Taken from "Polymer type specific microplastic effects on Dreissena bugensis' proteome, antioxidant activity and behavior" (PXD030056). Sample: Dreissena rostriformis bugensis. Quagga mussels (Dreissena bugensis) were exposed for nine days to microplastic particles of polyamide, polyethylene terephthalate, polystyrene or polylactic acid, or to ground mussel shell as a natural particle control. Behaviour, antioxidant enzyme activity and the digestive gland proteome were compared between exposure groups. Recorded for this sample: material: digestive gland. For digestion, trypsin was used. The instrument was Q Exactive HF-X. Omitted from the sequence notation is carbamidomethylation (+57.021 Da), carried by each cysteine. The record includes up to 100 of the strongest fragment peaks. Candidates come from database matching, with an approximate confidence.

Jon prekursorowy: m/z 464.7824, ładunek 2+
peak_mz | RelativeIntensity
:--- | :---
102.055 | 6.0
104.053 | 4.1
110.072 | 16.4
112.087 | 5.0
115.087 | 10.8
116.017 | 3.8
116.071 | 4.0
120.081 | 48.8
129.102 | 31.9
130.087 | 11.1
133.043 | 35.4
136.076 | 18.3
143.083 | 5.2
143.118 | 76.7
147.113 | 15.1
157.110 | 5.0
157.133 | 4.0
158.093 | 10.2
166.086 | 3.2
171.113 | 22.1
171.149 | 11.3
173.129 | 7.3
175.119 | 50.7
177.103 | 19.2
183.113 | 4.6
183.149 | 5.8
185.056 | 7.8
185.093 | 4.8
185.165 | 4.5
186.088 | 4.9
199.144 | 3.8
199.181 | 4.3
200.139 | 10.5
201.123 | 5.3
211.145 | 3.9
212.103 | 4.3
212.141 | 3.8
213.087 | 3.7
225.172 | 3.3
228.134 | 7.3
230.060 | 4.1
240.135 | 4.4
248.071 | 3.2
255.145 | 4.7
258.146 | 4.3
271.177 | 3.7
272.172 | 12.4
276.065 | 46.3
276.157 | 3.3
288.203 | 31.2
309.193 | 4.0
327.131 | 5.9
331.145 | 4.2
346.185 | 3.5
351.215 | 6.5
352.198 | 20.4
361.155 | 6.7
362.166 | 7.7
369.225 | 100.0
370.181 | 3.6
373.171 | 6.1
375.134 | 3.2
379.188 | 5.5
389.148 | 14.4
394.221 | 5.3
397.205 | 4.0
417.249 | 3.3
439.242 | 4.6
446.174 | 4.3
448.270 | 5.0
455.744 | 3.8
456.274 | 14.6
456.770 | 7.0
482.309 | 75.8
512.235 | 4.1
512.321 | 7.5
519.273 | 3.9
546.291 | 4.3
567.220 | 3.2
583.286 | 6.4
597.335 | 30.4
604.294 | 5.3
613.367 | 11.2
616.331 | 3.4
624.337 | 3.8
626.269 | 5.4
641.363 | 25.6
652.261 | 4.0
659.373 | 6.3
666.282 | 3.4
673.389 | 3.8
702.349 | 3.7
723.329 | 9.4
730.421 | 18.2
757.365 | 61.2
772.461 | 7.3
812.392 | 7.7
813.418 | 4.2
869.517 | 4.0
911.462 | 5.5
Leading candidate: RLLEEIR - high
Modified residues: none; Calculated monoisotopic mass: 927.5502 Da; Error: +0.1 ppm; Explained intensity: 16%; Backbone bonds with an ion: 6 of 6; Residues whose order the peaks leave open: none
Fragment ions: y1 +R 175.119, y2 +I 288.203, y3 +E 417.249, y4 +E 546.291, y5 +L 659.373, y6 +L 772.461, b4 512.321, b5 +E 641.363, y1-H2O 157.110, y1-NH3 158.093, y2-NH3 271.177, b5-NH3 624.337, a5 613.367, precursor-NH3++ 456.274, immonium E 102.055, immonium R-NH3 112.087